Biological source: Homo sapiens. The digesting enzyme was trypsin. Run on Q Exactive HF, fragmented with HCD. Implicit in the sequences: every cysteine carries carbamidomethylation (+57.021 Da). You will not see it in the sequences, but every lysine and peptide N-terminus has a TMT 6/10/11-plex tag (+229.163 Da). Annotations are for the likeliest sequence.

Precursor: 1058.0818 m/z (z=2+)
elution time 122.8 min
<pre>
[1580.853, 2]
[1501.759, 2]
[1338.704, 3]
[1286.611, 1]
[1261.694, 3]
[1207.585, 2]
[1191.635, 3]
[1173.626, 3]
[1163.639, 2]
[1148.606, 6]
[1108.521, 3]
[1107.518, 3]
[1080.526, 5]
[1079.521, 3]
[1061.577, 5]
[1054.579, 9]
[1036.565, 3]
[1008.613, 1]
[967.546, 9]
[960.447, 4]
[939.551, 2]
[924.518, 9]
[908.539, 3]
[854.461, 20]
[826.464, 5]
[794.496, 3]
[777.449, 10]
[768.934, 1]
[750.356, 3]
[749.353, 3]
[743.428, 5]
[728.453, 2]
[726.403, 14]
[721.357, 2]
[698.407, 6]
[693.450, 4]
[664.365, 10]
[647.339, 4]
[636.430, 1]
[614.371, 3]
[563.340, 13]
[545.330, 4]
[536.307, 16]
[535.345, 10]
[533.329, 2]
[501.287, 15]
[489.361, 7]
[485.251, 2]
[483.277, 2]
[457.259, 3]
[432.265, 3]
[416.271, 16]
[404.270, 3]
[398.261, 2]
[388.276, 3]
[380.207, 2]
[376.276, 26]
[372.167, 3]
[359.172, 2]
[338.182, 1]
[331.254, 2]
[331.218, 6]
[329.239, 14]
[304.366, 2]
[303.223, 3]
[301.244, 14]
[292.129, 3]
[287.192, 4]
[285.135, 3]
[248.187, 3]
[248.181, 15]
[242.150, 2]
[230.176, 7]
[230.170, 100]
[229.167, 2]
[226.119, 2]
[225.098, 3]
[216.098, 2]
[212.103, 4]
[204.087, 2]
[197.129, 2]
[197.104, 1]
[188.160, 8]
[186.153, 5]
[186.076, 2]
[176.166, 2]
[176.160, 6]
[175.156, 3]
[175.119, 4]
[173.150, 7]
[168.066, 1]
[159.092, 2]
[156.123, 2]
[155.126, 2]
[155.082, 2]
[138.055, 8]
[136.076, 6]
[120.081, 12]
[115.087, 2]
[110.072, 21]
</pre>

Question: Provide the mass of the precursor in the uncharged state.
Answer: 2114.149 Da, found by subtracting 1.00728 from the m/z and multiplying the difference by 2.

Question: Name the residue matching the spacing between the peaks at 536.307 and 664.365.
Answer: Difference 128.058, in line with glutamine (Q) (residue mass 128.059).

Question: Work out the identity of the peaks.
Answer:
y1	376.28
y2	536.31
y3	664.37
y4	777.45
y5	924.52
y6	1061.58
y7	1148.61
y8	1261.69
b1	329.24
b2	416.27
b3	563.34
b4	726.40
b5	854.46
b6	967.55
b7	1054.58
b8	1191.64
b9	1338.70
y3-NH3	647.34
b2-H2O	398.26
b3-H2O	545.33
b7-H2O	1036.57
b8-H2O	1173.63
a1	301.24
a2	388.28
a3	535.35
a4	698.41
a5	826.46
a6	939.55
a8	1163.64
int. SH-CO	197.10
int. SH	225.10
int. QL	242.15
int. HF	285.14
int. YQ	292.13
int. LSH	338.18
int. SHF	372.17
int. LSHF	485.25
imm. H	110.07
imm. F	120.08
imm. Y	136.08
tag ion	230.17

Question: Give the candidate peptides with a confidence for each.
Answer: VSFYQLSHFLQCK (prob. 0.99)

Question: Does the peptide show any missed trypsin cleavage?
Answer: Count: 0.

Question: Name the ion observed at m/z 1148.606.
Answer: The peak at m/z 1148.606 is assigned to y7, which represents the last 7 residues (SHFLQCK), charge 1+.

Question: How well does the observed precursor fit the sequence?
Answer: We calculate m/z 1058.0767, so the error is +4.8 ppm.